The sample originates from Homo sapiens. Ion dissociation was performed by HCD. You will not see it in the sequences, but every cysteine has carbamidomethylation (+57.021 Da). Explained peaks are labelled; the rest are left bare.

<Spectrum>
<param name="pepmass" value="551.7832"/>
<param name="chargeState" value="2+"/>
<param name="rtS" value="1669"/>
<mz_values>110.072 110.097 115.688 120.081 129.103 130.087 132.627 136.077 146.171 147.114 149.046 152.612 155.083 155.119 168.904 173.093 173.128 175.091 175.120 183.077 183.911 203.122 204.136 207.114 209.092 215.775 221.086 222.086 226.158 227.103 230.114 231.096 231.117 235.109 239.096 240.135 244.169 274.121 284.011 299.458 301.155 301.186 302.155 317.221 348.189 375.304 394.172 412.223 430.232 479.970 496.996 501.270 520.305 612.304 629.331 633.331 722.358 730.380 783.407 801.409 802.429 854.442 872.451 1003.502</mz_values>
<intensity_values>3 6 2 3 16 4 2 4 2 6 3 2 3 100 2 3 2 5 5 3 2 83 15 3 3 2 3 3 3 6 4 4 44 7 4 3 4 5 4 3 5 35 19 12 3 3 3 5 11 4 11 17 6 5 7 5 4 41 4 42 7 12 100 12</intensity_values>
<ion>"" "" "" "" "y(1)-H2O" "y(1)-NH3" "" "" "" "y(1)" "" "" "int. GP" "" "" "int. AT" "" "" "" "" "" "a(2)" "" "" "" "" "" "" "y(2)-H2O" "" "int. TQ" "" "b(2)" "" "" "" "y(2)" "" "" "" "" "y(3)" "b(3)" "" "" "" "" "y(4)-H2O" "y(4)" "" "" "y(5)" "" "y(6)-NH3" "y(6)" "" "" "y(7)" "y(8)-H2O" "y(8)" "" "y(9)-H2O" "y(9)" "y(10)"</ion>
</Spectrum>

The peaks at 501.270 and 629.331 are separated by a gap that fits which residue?
Between the peaks lies a gap of 128.061, matching glutamine (Q), for which the residue mass is 128.059.

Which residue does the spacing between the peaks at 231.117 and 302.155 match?
A difference of 71.038 is observed; it matches alanine (A), residue mass 71.037.

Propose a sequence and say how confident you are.
VMAATQAEGPK, 0.99